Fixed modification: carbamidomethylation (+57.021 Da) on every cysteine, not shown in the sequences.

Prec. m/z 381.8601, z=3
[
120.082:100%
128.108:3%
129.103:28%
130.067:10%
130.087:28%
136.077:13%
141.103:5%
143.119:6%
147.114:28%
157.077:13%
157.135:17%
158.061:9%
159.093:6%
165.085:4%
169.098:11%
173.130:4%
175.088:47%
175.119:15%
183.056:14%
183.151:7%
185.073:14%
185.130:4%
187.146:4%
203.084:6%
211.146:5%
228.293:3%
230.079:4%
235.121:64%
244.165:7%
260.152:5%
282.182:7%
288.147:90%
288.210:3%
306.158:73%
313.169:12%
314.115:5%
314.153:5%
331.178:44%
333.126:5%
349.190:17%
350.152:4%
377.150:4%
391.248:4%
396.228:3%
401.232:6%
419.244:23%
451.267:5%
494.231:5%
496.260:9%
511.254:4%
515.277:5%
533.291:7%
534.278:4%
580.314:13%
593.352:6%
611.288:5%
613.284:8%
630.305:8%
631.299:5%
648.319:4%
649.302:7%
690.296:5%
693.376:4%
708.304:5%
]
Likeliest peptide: HPALNDFW[+15.9949]K (highly likely, 90%)
Calculated monoisotopic mass: 1142.5509 Da
Precursor mass error: +6.6 ppm
Explained intensity: 69%
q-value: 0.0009
Protein's organism: Bombyx mori
Neutral mass: 1142.558 Da
Order taken from the database: H1-P2
Fragment ions:
* 120.08 = immonium F
* 129.10 = y1-H2O
* 130.09 = y1-NH3
* 141.10 = int(PA-CO)
* 147.11 = y1
* 157.14 = int(AL-CO)
* 159.09 = immonium W
* 169.10 = int(PA)
* 185.13 = int(AL)
* 230.08 = int(ND)
* 235.12 = b2
* 282.18 = int(PAL)
* 288.15 = b3-H2O
* 306.16 = b3
* 331.18 = y2-H2O
* 349.19 = y2
* 350.15 = int(FW[+15.9949])
* 377.15 = int(NDF)
* 391.25 = a4
* 396.23 = int(PALN)
* 401.23 = b4-H2O
* 419.24 = b4
* 496.26 = y3
* 511.25 = int(PALND)
* 515.28 = b5-H2O
* 533.29 = b5
* 611.29 = y4
* 630.31 = b6-H2O
* 648.32 = b6
* 708.30 = y5-NH3

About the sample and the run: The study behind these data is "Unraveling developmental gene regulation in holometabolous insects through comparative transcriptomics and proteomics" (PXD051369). The sample is from Bombyx mori. Sample conditions: material: whole animal; time: egg, freshly laid (white); stage: egg. The peptides come from proteins digested with trypsin. Acquisition: HCD on Orbitrap Exploris 480.